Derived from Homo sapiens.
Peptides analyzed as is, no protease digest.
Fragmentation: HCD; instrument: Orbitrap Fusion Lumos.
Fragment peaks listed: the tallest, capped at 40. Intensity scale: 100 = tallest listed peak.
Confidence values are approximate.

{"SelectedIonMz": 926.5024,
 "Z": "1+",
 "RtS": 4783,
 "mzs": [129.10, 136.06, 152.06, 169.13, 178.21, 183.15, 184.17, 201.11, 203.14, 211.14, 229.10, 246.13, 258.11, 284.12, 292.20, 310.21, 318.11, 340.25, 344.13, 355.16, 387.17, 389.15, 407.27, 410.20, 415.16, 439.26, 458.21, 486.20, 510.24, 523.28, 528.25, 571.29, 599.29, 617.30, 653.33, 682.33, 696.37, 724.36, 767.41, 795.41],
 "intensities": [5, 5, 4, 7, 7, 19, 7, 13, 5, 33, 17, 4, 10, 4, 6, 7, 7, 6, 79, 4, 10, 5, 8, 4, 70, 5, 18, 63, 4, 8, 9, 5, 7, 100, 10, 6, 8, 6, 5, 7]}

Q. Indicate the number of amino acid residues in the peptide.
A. 9 residues long.

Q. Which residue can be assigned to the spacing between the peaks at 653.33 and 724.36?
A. A residue mass of 71.04, that of alanine (A), matches the observed gap of 71.03.

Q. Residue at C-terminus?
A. Leucine or isoleucine, L/I.

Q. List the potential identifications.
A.
#1 LPVPMDAAL: high, 99%

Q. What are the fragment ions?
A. 183.15 -> a_2, 203.14 -> y_2, 211.14 -> b_2, 258.11 -> internal-DAA, 310.21 -> b_3, 318.11 -> internal-MDA, 344.13 -> internal-PMD, 389.15 -> internal-MDAA, 407.27 -> b_4, 415.16 -> internal-PMDA, 486.20 -> internal-PMDAA, 599.29 -> y_6-H2O, 617.30 -> y_6, 653.33 -> b_6, 696.37 -> a_7, 724.36 -> b_7, 767.41 -> a_8, 795.41 -> b_8

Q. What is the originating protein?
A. Ubiquitin carboxyl-terminal hydrolase 5 (USP5, P45974), residues 489 to 497.

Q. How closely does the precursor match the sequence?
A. Using the theoretical m/z of 926.5016, one obtains an error of +0.9 ppm.